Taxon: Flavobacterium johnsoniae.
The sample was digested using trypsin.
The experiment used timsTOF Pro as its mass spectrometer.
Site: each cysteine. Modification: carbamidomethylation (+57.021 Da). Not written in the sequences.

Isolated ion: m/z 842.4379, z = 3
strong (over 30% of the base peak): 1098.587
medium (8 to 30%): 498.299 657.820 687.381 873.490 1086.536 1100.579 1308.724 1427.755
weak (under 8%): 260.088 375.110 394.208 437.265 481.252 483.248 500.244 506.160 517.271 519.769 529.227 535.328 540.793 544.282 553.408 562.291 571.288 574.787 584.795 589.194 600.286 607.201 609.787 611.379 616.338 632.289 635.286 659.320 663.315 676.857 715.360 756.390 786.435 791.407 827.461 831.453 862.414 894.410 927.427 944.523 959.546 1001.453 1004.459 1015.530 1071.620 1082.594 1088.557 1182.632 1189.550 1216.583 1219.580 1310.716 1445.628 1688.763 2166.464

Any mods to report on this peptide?
No reportable modification.

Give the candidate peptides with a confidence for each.
NVKGVITDSDGMPLPGASVAVQGGQK
Estimated probability: 99%
Other possibilities: none found

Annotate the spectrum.
260.088 (int SDG); 498.299 (b5+); 500.244 (y5-NH3+); 517.271 (y5+); 540.793 (y12-H2O++); 600.286 (b12-H2O++); 611.379 (b6+); 616.338 (y6+); 657.820 (b13++); 687.381 (y7+); 786.435 (y8+); 791.407 (b16++); 827.461 (b8+); 873.490 (y9+); 944.523 (y10+); 1086.536 (b11+); 1088.557 (b23-H2O++); 1098.587 (y12+); 1308.724 (y14+)

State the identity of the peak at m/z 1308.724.
The ion y14+ accounts for m/z 1308.724: the last 14 residues (PLPGASVAVQGGQK), charge 1+.